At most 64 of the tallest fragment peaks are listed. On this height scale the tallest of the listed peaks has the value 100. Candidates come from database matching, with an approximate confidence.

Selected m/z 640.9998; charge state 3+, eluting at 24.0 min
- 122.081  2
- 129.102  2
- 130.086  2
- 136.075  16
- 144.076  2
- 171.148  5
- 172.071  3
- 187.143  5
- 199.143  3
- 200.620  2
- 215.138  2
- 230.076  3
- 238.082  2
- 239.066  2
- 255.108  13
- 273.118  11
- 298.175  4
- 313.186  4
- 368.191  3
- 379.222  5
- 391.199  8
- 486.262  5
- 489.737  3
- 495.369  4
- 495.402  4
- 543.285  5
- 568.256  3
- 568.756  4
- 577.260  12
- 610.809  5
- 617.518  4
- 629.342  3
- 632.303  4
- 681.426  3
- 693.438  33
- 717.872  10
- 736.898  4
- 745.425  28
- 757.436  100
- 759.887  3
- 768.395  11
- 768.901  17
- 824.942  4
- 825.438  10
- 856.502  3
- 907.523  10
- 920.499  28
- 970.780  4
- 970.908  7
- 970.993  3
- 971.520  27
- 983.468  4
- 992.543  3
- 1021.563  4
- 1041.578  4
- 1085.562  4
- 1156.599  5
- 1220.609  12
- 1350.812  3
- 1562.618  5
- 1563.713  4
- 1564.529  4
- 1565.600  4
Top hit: NGTLTTIDNAYPIRPM(+15.99)K
Assignment confidence: 0.99
Modified residues: oxidation on M16
Mass error: +0.0 ppm
Intensity explained: 61%
Source protein: Elongation factor 2 (SS50377_15477, V6LIQ4)
Species: Spironucleus salmonicida
Neutral mass: 1919.978 Da
Stretches of unproven order: N1-G2, T6-I7, D8-A10, P12-R14, P15-K17
Annotated peaks: y6 at 757.436; y6-CH4SO at 693.438; y7 at 920.499; y13++ M+1 at 768.901; imm. Y at 136.075; b3-H2O at 255.108; y10 at 1220.609; b3 at 273.118; y13++ at 768.395; y12++ at 717.872; y3 at 391.199; y6++ at 379.222; TL-CO internal at 187.143; y10++ at 610.809; y10-CH4SO at 1156.599; b10-H2O at 983.468; y14++ at 824.942; y9-CH4SO at 1041.578; b4-H2O at 368.191; y13-NH3++ at 759.887; y7-CH4SO at 856.502; b2 at 172.071; DN internal at 230.076; TL internal at 215.138; a2 at 144.076; y1-H2O at 129.102; y1-NH3 at 130.086

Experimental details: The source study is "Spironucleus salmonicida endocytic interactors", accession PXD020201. The sample derives from Spironucleus salmonicida. Recorded for this sample: extract: native anti-HA co-immunoprecipitation eluate. Digestion: trypsin. MS/MS acquired on Orbitrap Fusion Lumos.